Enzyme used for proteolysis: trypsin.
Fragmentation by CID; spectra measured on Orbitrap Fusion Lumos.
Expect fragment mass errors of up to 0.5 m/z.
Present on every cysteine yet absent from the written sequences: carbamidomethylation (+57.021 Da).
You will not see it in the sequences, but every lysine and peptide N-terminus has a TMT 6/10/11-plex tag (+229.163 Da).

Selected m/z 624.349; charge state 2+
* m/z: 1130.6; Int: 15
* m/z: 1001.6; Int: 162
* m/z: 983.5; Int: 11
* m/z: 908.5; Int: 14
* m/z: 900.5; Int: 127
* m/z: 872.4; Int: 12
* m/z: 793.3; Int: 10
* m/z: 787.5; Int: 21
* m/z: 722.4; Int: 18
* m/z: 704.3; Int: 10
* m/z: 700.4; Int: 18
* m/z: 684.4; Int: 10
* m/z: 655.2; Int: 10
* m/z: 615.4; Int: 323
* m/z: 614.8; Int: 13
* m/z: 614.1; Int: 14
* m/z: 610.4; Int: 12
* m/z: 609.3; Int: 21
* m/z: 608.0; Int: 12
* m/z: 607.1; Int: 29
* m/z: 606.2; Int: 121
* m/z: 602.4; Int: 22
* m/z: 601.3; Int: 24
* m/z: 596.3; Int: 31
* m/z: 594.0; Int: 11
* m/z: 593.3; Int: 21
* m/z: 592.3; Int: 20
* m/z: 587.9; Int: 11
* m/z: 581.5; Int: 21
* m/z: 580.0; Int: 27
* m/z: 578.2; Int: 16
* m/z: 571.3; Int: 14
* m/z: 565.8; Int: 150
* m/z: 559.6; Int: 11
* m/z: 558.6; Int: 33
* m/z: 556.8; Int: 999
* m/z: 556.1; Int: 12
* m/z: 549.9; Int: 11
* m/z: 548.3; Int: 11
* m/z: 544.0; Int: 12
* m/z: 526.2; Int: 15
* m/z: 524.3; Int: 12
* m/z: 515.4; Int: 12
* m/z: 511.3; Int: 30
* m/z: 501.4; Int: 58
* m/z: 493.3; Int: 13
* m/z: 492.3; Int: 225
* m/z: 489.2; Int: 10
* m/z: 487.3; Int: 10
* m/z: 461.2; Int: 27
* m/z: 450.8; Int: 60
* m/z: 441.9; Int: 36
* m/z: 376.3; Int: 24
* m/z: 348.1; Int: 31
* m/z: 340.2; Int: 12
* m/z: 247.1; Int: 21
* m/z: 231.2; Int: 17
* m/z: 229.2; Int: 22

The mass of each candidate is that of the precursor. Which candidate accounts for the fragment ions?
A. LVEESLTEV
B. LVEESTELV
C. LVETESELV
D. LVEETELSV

LVEESLTEV, choice A. Matched b and y ions: 11 for A, 8 for B, 4 for C and 5 for D.

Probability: 0.99
Fragment assignments: 247.1 = y2, 348.1 = y3, 461.2 = y4, 787.5 = b5, 900.5 = b6, 1001.6 = b7, 229.2 = y2-18, 615.4 = p-18(2+)